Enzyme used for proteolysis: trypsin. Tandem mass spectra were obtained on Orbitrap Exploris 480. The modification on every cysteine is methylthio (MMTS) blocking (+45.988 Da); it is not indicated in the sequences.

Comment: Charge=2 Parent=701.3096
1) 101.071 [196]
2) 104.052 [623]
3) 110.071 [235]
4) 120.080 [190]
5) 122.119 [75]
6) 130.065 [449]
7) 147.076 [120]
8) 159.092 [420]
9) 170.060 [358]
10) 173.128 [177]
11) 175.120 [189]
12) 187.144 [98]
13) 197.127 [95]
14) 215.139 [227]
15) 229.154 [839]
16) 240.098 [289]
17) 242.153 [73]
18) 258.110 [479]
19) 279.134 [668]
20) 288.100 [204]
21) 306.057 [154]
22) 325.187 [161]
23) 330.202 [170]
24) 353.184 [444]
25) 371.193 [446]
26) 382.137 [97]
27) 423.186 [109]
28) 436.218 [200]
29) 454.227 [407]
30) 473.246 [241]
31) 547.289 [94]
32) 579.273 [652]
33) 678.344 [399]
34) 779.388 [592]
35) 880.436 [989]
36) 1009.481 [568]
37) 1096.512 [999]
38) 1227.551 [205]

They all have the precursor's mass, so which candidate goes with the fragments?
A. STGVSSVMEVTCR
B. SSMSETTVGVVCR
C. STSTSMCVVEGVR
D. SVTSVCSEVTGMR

Which one? B, SSMSETTVGVVCR.

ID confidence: 99%
Peaks accounted for: y10 1096.512, y8 880.436, y5 579.273, immonium M 104.052, y7 779.388, y9 1009.481, y6 678.344, y11 1227.551, b3-H2O 288.100, y1 175.120, a2 147.076, y3 423.186